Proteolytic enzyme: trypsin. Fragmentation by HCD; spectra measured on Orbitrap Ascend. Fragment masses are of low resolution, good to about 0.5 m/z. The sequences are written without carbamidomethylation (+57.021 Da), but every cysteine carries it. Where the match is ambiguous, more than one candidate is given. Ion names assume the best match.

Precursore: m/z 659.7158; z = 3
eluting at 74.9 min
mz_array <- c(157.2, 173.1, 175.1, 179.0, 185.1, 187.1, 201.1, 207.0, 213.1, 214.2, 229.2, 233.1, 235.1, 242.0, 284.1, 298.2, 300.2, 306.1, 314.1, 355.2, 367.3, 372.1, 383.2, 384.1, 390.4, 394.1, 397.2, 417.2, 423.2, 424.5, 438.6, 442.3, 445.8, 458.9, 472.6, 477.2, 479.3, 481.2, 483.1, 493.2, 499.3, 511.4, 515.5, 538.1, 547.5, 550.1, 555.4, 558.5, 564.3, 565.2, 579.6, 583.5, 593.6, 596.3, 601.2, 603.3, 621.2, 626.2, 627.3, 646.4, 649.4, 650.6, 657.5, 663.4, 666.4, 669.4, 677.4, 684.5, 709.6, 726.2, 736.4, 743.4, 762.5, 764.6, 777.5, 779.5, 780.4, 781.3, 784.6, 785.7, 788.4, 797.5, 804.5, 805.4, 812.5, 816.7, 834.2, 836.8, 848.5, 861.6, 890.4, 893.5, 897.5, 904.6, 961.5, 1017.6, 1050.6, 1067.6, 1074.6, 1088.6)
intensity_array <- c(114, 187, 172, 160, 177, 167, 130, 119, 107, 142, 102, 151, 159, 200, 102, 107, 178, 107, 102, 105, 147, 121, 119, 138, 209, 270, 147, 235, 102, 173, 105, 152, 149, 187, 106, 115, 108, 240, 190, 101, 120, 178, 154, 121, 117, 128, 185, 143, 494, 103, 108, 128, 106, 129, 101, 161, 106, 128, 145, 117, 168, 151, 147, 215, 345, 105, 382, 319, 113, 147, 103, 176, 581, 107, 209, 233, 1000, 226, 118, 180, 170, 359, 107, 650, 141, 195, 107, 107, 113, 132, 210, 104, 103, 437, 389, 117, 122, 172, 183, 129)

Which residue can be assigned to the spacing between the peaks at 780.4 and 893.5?
Between the peaks lies a gap of 113.1, matching leucine or isoleucine (L/I), for which the residue mass is 113.1.

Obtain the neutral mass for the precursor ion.
Neutral mass = 3 × (m/z − 1.00728) = 1976.126 Da.

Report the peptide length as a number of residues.
A total of 18 residues.

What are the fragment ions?
b3: 355.2
y3: 384.1
b5: 555.4
y5: 596.3
b6-H2O: 666.4
b6: 684.5
b7-H2O: 779.5
y7: 780.4
y7 M+1: 781.3
b7 or b15^2: 797.5
y8: 893.5
y10: 1067.6

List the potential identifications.
1. QIIISEIISSLPSIVNDK[Label:13C(6)15N(2)]	near certain

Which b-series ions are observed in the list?
b3, b5 and b6.

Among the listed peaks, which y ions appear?
y3, y5, y7, y8 and y10.

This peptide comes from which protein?
Pumilio homolog 3 (PUM3, Q15397), residues 419 to 436.

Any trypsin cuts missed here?
No.